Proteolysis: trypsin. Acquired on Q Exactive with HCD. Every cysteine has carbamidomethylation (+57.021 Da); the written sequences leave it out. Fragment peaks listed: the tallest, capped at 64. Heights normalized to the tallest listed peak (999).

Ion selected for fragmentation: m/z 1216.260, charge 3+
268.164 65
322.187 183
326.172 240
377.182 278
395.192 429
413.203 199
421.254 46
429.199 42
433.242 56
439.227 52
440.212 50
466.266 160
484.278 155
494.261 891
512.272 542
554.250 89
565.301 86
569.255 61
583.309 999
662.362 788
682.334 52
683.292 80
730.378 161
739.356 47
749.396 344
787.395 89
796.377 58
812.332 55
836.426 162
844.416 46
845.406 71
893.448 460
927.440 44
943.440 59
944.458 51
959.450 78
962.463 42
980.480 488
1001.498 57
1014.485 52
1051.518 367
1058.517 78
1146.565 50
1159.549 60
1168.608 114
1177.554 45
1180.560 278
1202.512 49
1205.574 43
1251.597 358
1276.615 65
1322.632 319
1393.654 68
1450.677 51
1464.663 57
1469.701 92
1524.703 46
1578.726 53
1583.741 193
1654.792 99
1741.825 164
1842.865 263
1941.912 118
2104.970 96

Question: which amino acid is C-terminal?
R = arginine.

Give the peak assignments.
- y2, 322.187
- y3, 421.254
- y6, 662.362
- y7, 749.396
- y8, 836.426
- y9, 893.448
- y10, 980.480
- y11, 1051.518
- y12, 1180.560
- y13, 1251.597
- y14, 1322.632
- y15, 1469.701
- y16, 1583.741
- y17, 1654.792
- y18, 1741.825
- y19, 1842.865
- y20, 1941.912
- y21, 2104.970
- y27(2+), 1393.654
- y29(2+), 1450.677
- y10-H2O, 962.463
- b3-NH3, 326.172
- b4-NH3, 413.203
- b5-NH3, 512.272
- b6-NH3, 583.309
- b7-NH3, 730.378
- b8-NH3, 787.395
- b9-NH3, 844.416
- b12-NH3, 1168.608
- internal-PNLD, 440.212
- internal-PNLDE, 569.255

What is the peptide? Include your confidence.
QITSVAFGGPNLDELYVTSANFAAEASGSSPGSVFR
Assignment confidence: 99%
Also possible: n/a

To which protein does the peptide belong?
Regucalcin (PSYICH_LOCUS8466, A0A9P0CXQ7), residues 254 to 289.

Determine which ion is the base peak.
Peak m/z 583.309 -> b6-NH3: the first 6 residues (QITSVA), charge 1+ after loss of ammonia.